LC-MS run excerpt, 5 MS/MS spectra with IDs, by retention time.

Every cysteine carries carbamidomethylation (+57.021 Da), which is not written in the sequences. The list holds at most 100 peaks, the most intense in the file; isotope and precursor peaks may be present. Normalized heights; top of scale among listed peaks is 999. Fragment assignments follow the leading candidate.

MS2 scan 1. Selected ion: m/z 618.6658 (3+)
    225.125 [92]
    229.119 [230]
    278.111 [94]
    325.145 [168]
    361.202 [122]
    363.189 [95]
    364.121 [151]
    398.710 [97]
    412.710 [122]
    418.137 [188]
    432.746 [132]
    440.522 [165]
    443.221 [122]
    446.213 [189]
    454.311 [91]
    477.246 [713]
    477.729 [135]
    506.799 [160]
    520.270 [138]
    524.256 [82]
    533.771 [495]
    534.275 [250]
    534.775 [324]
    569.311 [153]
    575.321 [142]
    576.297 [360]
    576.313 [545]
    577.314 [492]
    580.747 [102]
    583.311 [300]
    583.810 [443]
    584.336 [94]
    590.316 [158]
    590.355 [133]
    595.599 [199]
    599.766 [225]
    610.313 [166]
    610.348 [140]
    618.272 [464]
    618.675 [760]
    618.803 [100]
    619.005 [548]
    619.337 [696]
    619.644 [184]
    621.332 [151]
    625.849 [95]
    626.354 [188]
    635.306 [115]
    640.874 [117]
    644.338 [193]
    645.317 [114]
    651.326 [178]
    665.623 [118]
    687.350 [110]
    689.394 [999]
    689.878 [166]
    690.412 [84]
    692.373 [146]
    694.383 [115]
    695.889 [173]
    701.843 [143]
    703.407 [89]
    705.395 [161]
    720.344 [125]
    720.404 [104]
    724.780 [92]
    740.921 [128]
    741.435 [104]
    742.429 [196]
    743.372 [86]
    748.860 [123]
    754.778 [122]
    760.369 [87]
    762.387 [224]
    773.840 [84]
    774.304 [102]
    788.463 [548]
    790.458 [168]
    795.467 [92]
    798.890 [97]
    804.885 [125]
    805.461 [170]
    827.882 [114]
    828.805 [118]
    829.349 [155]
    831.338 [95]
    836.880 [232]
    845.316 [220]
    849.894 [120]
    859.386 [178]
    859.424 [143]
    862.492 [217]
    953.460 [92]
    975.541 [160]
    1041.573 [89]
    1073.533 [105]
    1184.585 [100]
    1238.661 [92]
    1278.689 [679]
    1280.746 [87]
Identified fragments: 477.246 y5, 576.313 y6 +V, 689.394 y7 +L, 788.463 y8 +V, 584.336 y11²⁺ +HEI, 1280.746 y12 +I, 640.874 y12²⁺, 446.213 b4, 687.350 b6 +QI, 412.710 b7²⁺ +H, 953.460 b8 +E, 533.771 b9²⁺ +I, 583.311 b10²⁺ +V, 1278.689 b11 +L, 506.799 y10-H2O²⁺, 575.321 y11-H2O²⁺, 695.889 y13-H2O²⁺, 795.467 y15-H2O²⁺, 618.675 precursor³⁺, 534.275 b9²⁺ iso1, 534.775 b9²⁺ iso2, 619.005 precursor³⁺ iso1, 619.337 precursor³⁺ iso2
Peptide call: MDKAQIHEIVLVGGSTR (firm)
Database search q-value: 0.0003

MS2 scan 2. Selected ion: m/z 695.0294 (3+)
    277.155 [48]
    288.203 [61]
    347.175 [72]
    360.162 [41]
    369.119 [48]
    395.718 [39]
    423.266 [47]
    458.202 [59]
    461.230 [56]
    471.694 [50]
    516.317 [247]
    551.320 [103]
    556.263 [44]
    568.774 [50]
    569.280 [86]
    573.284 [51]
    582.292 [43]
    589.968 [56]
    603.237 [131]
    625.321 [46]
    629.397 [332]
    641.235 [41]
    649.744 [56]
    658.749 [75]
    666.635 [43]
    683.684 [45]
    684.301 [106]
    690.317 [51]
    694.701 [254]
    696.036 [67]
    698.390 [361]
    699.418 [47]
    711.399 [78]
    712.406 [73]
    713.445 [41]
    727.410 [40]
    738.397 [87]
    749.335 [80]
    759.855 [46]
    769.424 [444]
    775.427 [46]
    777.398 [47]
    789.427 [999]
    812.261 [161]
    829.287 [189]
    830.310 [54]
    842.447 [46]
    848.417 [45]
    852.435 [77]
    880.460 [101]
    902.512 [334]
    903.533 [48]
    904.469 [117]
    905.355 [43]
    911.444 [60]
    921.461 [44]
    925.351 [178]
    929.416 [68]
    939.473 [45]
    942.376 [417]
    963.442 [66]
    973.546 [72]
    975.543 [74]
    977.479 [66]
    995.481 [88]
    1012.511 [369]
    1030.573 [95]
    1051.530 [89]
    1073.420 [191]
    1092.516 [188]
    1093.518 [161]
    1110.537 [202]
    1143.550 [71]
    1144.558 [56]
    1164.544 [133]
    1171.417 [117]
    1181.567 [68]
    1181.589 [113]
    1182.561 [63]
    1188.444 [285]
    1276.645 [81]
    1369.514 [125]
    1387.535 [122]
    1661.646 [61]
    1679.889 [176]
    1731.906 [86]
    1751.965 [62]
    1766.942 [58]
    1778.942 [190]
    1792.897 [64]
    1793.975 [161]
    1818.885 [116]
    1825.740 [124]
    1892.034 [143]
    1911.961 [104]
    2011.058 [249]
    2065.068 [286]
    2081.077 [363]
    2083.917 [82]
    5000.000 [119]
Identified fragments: 288.203 y2 +LR, 516.317 y4 +DI, 629.397 y5 +L, 789.427 y6 +C, 902.512 y7 +I, 973.546 y8 +A, 1030.573 y9 +G, 277.155 b2 +IY, 738.397 b6, 852.435 b7 +N, 939.473 b8 +S, 1110.537 b10 +NG, 1181.567 b11 +A, 921.461 b8-H2O, 461.230 b8-H2O²⁺, 1092.516 b10-H2O, 1164.544 b11-NH3, 582.292 b11-H2O²⁺, 1276.645 b12-H2O, 1093.518 b10-H2O iso1, 1182.561 b11 iso1
Peptide call: IYHPNINSNGAICLDILR (firm)
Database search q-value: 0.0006

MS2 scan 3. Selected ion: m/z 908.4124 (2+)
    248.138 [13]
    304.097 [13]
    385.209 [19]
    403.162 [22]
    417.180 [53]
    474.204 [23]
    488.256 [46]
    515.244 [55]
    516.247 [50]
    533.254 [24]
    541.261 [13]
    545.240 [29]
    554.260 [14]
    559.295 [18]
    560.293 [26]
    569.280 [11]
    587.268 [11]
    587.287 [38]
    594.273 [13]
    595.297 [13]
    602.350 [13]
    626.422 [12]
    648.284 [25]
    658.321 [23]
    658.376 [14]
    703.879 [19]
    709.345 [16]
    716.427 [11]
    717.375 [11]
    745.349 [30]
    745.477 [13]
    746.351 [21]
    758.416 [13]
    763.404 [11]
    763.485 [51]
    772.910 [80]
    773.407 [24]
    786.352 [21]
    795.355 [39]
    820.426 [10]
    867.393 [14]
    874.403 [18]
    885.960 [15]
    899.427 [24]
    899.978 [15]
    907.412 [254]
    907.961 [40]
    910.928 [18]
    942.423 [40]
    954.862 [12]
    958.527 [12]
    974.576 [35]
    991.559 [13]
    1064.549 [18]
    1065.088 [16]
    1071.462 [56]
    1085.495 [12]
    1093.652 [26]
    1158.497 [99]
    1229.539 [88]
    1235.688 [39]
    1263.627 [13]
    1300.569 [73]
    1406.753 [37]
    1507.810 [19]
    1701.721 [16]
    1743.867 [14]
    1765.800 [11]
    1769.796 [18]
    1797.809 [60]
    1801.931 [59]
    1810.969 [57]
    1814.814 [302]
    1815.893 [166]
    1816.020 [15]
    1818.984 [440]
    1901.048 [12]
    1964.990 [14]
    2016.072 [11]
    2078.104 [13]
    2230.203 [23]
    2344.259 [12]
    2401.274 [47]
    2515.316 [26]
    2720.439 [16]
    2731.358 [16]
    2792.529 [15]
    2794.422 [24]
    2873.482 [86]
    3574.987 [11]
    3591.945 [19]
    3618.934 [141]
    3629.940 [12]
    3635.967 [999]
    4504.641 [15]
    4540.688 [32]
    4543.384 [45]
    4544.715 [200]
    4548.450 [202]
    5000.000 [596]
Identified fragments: 533.254 y4, 648.284 y5 +D, 795.355 y6 +F, 942.423 y7 +F, 1071.462 y8 +E, 1158.497 y9 +S, 1229.539 y10 +A, 1300.569 y11 +A, 417.180 b4, 587.287 b6 +VA, 658.321 b7 +A, 745.349 b8 +S, 874.403 b9 +E, 515.244 y4-H2O, 569.280 b6-H2O, 559.295 a6, 746.351 b8 iso1
Peptide call: IGMDVAASEFFDEQEK (good)
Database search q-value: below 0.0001

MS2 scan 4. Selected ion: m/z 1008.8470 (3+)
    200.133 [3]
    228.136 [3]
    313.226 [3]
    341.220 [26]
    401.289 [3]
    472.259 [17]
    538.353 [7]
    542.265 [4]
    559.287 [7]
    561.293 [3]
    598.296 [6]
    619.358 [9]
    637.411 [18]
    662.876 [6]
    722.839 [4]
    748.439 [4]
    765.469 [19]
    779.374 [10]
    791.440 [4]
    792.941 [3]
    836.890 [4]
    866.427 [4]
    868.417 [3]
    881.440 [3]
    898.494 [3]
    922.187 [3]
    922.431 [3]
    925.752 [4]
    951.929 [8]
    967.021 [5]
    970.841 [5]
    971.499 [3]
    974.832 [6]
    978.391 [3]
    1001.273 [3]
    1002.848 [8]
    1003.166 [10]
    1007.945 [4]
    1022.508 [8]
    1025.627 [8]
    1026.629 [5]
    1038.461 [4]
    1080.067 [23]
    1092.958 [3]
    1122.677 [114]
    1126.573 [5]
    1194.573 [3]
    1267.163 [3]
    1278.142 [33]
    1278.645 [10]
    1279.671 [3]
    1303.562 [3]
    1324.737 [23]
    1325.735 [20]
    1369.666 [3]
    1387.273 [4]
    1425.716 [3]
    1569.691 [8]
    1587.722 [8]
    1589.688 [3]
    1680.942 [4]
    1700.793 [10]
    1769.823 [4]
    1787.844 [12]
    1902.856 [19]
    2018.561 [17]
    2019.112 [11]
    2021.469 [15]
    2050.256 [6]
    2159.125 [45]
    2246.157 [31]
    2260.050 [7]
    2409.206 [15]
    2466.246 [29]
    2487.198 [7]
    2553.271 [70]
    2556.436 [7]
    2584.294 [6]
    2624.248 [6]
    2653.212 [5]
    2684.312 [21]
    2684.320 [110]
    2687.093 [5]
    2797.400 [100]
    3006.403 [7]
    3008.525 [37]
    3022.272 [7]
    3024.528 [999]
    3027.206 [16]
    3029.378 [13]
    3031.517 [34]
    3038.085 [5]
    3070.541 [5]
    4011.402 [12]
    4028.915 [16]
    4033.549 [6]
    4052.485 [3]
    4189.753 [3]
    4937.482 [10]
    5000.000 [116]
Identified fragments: 401.289 y3 +LLR, 637.411 y5 +VH, 765.469 y6 +Q, 1025.627 y8 +FL, 1122.677 y9 +P, 619.358 y10²⁺ +D, 1324.737 y11 +S, 662.876 y11²⁺, 791.440 y14²⁺ +SGI, 1680.942 y15 +V, 898.494 y16²⁺ +D, 967.021 y17²⁺ +H, 2159.125 y19 +PE, 1080.067 y19²⁺, 2246.157 y20 +S, 2409.206 y21 +Y, 2466.246 y22 +G, 2553.271 y23 +S, 2684.312 y24 +M, 2797.400 y25 +I, 228.136 b2 +NL, 341.220 b3 +I, 472.259 b4 +M, 559.287 b5 +S, 779.374 b7 +GY, 1587.722 b15, 1700.793 b16 +I, 1902.856 b18 +SD, 951.929 b18²⁺, 2260.050 b21 +PFL, 1194.573 b22²⁺ +Q, 2487.198 b23 +V, 2624.248 b24 +H, 1425.716 b26²⁺ +LL, 748.439 y6-NH3, 542.265 b5-NH3, 598.296 b6-H2O, 1569.691 b15-H2O, 1769.823 b17-H2O, 313.226 a3, 1002.848 precursor-H2O³⁺, 1003.166 precursor-NH3³⁺, 3024.528 precursor, 1026.629 y8 iso1, 1325.735 y11 iso1
Peptide call: NLIMSGYSPEHDVSGISDPFLQVHLLR (good)
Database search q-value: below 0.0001

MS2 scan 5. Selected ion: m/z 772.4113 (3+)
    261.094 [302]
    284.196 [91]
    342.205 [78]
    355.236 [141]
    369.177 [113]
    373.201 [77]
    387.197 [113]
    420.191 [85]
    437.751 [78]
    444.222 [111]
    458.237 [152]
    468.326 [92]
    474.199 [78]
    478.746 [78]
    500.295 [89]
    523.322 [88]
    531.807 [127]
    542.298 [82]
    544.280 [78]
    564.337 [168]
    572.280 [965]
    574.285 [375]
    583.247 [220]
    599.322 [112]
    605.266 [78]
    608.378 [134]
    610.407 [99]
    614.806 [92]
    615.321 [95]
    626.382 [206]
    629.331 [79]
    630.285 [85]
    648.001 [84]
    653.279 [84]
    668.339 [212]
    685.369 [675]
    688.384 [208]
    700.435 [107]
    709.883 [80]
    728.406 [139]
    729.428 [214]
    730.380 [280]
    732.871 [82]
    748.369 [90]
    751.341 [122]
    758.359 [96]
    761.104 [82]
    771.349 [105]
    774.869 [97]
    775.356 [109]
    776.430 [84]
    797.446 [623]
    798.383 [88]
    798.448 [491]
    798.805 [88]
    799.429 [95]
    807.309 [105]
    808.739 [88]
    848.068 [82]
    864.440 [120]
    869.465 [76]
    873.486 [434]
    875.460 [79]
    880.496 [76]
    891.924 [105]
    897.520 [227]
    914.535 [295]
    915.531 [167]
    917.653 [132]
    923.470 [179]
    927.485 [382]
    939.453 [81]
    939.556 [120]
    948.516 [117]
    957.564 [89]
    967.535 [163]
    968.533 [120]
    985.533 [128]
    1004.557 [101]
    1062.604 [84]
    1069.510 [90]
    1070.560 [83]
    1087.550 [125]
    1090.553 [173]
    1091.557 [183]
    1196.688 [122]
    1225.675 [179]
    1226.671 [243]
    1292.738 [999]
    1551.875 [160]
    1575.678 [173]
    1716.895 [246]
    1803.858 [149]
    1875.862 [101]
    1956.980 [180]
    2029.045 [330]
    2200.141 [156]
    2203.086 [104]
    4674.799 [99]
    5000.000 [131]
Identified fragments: 387.197 y3 +PDR, 458.237 y4 +A, 572.280 y5 +N, 685.369 y6 +L, 927.485 y8 +EI, 1090.553 y9 +Y, 284.196 b3 +LGL, 355.236 b4 +A, 468.326 b5 +L, 729.428 b7 +NF, 1062.604 b10 +SVF, 1225.675 b11 +Y, 668.339 y6-NH3, 799.429 b8-NH3, 897.520 b9-H2O, 1091.557 y9 iso1, 1226.671 b11 iso1
Peptide call: LGLALNFSVFYYEILNAPDR (firm)
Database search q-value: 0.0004

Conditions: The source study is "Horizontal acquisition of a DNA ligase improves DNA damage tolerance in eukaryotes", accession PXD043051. Origin (species): Adineta vaga. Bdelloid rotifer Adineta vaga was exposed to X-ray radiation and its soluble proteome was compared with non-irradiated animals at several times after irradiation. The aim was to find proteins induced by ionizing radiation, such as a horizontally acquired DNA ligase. Sample conditions: material: whole animal soluble protein extract. Protein digestion was performed with trypsin. Acquisition instrument: timsTOF Pro.